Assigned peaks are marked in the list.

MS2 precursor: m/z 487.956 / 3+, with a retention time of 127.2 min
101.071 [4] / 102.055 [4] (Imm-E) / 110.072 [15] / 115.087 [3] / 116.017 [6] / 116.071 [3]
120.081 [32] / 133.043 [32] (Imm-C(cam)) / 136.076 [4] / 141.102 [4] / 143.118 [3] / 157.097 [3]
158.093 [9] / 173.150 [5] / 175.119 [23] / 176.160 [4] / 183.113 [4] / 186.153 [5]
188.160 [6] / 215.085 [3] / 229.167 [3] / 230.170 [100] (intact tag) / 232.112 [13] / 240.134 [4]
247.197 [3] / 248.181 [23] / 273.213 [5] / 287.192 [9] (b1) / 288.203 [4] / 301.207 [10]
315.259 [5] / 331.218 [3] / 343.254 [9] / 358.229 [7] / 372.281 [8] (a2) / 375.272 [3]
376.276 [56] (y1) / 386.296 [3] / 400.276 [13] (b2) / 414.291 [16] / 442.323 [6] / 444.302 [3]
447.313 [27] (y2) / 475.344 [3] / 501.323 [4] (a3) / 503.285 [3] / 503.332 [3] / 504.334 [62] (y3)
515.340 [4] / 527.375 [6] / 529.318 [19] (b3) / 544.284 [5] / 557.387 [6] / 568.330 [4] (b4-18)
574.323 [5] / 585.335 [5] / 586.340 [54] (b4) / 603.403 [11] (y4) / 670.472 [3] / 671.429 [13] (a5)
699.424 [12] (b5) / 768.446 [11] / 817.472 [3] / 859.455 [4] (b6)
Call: (+229.16)-GLEGLC(+57.02)VGAK(+229.16) (secure)
Bond coverage: 9 of 9
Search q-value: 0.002
Precursor neutral mass: 1460.846 Da

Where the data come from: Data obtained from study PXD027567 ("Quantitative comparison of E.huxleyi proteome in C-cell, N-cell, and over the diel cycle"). The sample originates from Emiliania huxleyi. Proteins were proteolysed with trypsin. The measurements used Q Exactive HF as the mass spectrometer and HCD for fragmentation.